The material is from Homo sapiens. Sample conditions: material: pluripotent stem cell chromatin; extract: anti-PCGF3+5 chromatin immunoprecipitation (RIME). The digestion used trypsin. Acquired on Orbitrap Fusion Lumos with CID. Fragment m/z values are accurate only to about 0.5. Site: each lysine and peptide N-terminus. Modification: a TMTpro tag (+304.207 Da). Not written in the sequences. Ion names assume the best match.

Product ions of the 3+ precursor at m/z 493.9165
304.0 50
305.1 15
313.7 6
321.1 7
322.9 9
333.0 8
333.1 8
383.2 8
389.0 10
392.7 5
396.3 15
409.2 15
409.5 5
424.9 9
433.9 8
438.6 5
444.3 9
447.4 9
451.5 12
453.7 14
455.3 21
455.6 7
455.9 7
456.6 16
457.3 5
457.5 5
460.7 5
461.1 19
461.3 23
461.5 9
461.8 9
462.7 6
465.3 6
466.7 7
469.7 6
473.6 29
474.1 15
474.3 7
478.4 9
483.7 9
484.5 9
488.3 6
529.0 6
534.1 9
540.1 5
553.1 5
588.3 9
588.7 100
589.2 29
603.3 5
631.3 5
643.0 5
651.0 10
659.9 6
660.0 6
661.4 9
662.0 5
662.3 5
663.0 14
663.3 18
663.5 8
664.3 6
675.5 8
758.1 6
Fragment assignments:
304.0 → y2
409.2 → y6++
473.6 → y7++
534.1 → b2
663.3 → b3
588.7 → b7++
444.3 → b5-H2O++
Top hit: NDELERDER (0.80)